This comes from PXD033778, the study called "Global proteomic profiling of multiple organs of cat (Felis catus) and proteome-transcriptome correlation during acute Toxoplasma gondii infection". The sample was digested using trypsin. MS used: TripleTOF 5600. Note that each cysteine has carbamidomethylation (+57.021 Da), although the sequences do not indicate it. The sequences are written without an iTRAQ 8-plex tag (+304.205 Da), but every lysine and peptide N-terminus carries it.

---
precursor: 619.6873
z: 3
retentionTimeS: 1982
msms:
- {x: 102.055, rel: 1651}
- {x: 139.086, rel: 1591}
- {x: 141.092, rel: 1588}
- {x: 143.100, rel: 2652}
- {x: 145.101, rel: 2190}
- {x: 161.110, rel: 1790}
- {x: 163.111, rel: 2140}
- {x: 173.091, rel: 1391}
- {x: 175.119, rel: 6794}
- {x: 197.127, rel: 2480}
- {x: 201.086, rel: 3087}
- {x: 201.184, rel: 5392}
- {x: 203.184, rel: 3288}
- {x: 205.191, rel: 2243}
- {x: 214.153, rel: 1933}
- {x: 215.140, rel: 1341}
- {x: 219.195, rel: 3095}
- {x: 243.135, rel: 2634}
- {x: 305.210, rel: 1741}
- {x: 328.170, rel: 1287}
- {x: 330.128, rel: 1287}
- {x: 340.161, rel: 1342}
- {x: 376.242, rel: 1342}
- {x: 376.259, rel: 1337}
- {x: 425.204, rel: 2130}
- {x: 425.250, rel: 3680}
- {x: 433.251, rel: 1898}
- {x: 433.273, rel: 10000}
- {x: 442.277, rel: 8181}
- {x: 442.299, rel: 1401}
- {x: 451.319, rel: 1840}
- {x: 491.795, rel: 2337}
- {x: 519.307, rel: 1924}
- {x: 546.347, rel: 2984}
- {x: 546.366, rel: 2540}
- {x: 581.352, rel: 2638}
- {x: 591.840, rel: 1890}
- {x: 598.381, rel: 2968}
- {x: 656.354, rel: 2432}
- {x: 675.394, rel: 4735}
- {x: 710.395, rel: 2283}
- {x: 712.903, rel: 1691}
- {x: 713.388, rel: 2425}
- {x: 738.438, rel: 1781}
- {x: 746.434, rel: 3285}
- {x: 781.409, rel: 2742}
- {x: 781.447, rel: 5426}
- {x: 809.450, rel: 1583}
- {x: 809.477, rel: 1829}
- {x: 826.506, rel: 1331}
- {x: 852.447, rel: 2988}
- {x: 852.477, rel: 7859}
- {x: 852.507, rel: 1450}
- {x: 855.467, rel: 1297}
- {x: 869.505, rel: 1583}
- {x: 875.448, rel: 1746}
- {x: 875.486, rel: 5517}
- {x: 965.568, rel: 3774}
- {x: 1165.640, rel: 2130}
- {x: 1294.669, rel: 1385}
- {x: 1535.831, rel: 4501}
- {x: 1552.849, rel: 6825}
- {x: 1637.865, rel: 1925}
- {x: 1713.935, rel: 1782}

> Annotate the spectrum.
- 433.273: b1
- 442.277: y4
- 852.477: y8-NH3
- 1552.849: b12-NH3
- 175.119: y1
- 875.486: b5
- 781.447: y7-NH3
- 675.394: b3
- 965.568: y9-NH3
- 425.250: y4-NH3
- 746.434: b4
- 201.086: EA internal
- 546.347: b2
- 598.381: y5
- 581.352: y5-NH3
- 243.135: LE internal
- 656.354: y12++
- 491.795: y9++
- 710.395: y6-NH3
- 1165.640: y11-NH3
- 591.840: y11++
- 712.903: y13++
- 102.055: immonium E
- 869.505: y8
- 173.091: EA-CO internal
- 1294.669: y12-NH3
- 215.140: LE-CO internal
- 330.128: EAE internal

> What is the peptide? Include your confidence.
1. QLEAELAAERPGLR 99%

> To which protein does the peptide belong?
Sepiapterin reductase (SPR, A0ABI7XKL8), residues 55 to 68.

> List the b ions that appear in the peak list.
b1, b2, b3, b4 and b5.

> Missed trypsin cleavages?
No.